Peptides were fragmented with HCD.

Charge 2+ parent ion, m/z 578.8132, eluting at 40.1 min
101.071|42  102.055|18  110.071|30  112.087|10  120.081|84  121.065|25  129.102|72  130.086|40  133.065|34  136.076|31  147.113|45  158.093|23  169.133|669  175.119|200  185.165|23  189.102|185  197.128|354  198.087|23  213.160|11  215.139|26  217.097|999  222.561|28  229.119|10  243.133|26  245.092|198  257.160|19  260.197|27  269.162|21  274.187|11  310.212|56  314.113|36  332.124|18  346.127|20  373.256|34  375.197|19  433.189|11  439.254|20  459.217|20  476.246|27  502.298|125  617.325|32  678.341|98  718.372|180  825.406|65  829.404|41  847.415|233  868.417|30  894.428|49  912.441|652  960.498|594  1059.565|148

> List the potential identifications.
{"PVLETDEVVR": 0.99}

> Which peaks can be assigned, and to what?
175.119 = y1 | 274.187 = y2 | 373.256 = y3 | 502.298 = y4 | 617.325 = y5 | 718.372 = y6 | 847.415 = y7 | 960.498 = y8 | 1059.565 = y9 | 197.128 = b2 | 310.212 = b3 | 439.254 = b4 | 158.093 = y1-NH3 | 257.160 = y2-NH3 | 829.404 = y7-H2O | 169.133 = a2 | 185.165 = internal-VL-CO | 213.160 = internal-VL | 215.139 = internal-LE-CO | 229.119 = internal-EV | 243.133 = internal-LE | 346.127 = internal-ETD | 102.055 = E immonium | 112.087 = R-NH3 immonium